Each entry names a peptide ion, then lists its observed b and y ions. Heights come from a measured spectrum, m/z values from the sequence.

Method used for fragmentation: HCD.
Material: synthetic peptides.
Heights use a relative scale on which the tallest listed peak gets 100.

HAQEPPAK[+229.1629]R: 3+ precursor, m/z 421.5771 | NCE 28
175.119 10 y1
209.103 35 b2
337.162 4 b3
350.737 4 y4²⁺
399.263 98 y5²⁺
463.785 10 y6²⁺
466.204 16 b4
527.814 51 y7²⁺
544.806 1 b8²⁺
563.333 100 y8²⁺
700.467 3 y4
797.519 9 y5
926.562 1 y6

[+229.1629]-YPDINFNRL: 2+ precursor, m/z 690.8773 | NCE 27
288.203 1 y2
393.234 100 b1
402.246 2 y3
494.764 3 y8²⁺
549.314 2 y4
605.313 81 b3
625.330 33 b8²⁺
663.357 5 y5
718.397 8 b4
776.441 56 y6
832.440 7 b5
979.509 3 b6
988.521 45 y8
1093.552 2 b7

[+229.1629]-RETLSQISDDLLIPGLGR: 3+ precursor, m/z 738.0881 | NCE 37
175.119 8 y1
232.140 2 y2
250.153 12 y5²⁺
258.161 2 b2²⁺
308.684 2 b3²⁺
345.224 2 y3
365.226 2 b4²⁺
386.271 1 b1
402.246 8 y4
408.742 5 b5²⁺
472.772 36 b6²⁺
499.299 85 y5
515.314 11 b2
529.314 12 b7²⁺
572.830 8 b8²⁺
612.383 24 y6
616.362 1 b3
630.343 20 b9²⁺
687.857 100 b10²⁺
725.467 21 y7
729.446 2 b4
744.399 31 b11²⁺
800.941 13 b12²⁺
816.478 3 b5
838.551 14 y8
857.483 3 b13²⁺
944.536 10 b6
953.578 9 y9
1057.620 1 b7
1068.605 6 y10
1155.637 12 y11
1259.679 1 b9
1268.721 2 y12
1374.706 5 b10
1487.790 1 b11

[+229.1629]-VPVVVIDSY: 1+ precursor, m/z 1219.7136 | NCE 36
182.081 2 y1
269.113 2 y2
329.239 100 b1
384.140 1 y3
426.291 13 b2
525.360 42 b3
624.428 52 b4
723.497 25 b5
836.581 4 b6
951.608 8 b7

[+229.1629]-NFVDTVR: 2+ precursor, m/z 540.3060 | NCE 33
175.119 91 y1
274.187 7 y2
344.213 19 b1
375.235 100 y3
490.262 3 y4
491.282 14 b2
589.330 2 y5
590.350 8 b3
705.377 37 b4
736.399 4 y6
806.425 12 b5
905.493 5 b6

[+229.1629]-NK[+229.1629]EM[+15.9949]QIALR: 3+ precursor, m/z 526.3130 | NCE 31
175.119 100 y1
288.203 3 y2
344.213 11 b1
351.239 16 b2²⁺
359.240 3 y3
415.760 44 b3²⁺
489.278 13 b4²⁺
553.307 31 b5²⁺
600.383 10 y5
609.849 29 b6²⁺
617.363 7 y8²⁺
645.368 70 b7²⁺
701.910 35 b8²⁺
747.418 6 y6
876.461 4 y7

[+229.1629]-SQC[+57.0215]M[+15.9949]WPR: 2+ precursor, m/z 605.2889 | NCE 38
175.119 15 y1
272.172 19 y2
303.147 4 y4²⁺
317.202 9 b1
445.261 9 b2
458.251 7 y3
605.286 100 y4
752.327 8 b4
893.376 1 y6
938.406 3 b5

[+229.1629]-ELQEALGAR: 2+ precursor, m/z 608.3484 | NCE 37
175.119 100 y1
246.156 6 y2
303.178 17 y3
359.213 81 b1
416.262 13 y4
472.297 40 b2
487.299 67 y5
600.355 64 b3
616.341 19 y6
729.398 100 b4
744.400 29 y7
800.435 100 b5
857.484 61 y8
913.519 31 b6
970.541 32 b7
1041.578 21 b8

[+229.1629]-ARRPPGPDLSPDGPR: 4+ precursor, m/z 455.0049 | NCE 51
175.119 39 y1
229.158 2 b2²⁺
237.492 1 b4³⁺
269.843 2 b5³⁺
271.140 4 y5²⁺
272.172 7 y2
288.850 10 b6³⁺
301.207 6 b1
307.208 1 b3²⁺
321.201 4 b7³⁺
329.193 100 y3
359.544 18 b8³⁺
404.261 8 b5²⁺
432.772 6 b6²⁺
444.220 16 y4
457.308 5 b2
481.298 9 b7²⁺
538.812 17 b8²⁺
541.273 11 y5
613.410 1 b3
628.305 2 y6

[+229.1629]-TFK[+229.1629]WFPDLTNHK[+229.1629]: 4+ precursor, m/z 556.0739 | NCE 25
257.171 17 y2²⁺
376.276 17 y1
421.258 67 y5²⁺
513.335 17 y2
584.850 17 b5²⁺
690.889 100 b7²⁺
797.955 17 b9²⁺
854.977 17 b10²⁺

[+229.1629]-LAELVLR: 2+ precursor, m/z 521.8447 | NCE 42
175.119 100 y1
288.203 8 y2
343.254 22 b1
387.271 5 y3
414.291 18 b2
500.355 25 y4
543.334 90 b3
629.398 7 y5
656.418 83 b4
700.435 22 y6
755.486 32 b5